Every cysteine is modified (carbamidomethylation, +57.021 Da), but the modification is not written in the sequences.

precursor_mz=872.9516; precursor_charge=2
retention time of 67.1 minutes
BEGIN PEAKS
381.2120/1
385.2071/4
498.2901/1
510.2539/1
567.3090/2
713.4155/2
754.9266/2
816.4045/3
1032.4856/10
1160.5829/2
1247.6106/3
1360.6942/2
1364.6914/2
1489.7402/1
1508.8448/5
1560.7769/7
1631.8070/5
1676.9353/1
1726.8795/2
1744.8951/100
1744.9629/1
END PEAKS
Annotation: {"y3 +YAK": 381.2120, "y4 +E": 510.2539, "y8": 1032.4856, "y9 +K": 1160.5829, "y10 +S": 1247.6106, "y11 +L": 1360.6942, "y12 +E": 1489.7402, "y13 +A": 1560.7769, "y14 +A": 1631.8070, "y14++": 816.4045, "b4": 385.2071, "b5 +L": 498.2901, "b7 +SK": 713.4155, "b12": 1364.6914, "b6-H2O": 567.3090, "parent": 1744.8951}
Sequences that fit:
1. IAAELSKPFMFEYAK (99%)
Modified residues: none; Molecular formula: C83H125N17O22S; Calculated monoisotopic mass: 1743.8906 Da; Bond coverage: 9 of 14; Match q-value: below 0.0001; Precursor neutral mass: 1743.889 Da

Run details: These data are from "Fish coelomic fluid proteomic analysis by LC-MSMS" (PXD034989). Proteins were proteolysed with trypsin. The instrument was timsTOF Pro.